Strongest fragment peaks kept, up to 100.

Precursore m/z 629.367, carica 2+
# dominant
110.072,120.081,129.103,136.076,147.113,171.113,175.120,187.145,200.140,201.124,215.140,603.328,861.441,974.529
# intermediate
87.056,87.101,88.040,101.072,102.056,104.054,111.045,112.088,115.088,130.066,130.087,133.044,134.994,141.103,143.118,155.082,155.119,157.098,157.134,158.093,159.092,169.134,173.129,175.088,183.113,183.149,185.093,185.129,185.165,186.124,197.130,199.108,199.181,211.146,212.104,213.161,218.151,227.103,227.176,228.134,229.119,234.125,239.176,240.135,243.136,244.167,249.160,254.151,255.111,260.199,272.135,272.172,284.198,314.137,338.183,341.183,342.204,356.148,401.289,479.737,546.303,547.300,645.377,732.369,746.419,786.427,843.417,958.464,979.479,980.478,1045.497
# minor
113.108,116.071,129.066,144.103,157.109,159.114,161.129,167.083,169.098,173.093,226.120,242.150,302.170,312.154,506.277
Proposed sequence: VAILDTVGSINR, 0.99
Modified residues: none
Formula: C54H96N16O18
Calculated monoisotopic mass: 1256.7089 Da
Intensity explained: 19%
Bonds covered: 7 of 11
Observed mass: 1256.719 Da
Specificity: one end was not made by the enzyme
Marked peaks:
y1: 175.120
b2: 171.113
y8: 861.441
y9: 974.529
a2: 143.118
y5: 546.303
y7: 746.419
b3: 284.198
D immonium: 88.040
y6: 645.377
N immonium: 87.056
y1-NH3: 158.093
R-NH3 immonium: 112.088
y2-NH3: 272.135
y1-H2O: 157.109

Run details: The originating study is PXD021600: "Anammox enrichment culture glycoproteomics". The study covers Candidatus Kuenenia stuttgartensis and Candidatus Brocadia sapporoensis. Experimental condition: material: enrichment culture biomass. The proteins underwent trypsin digestion. MS instrument: Q Exactive | fragmentation: HCD.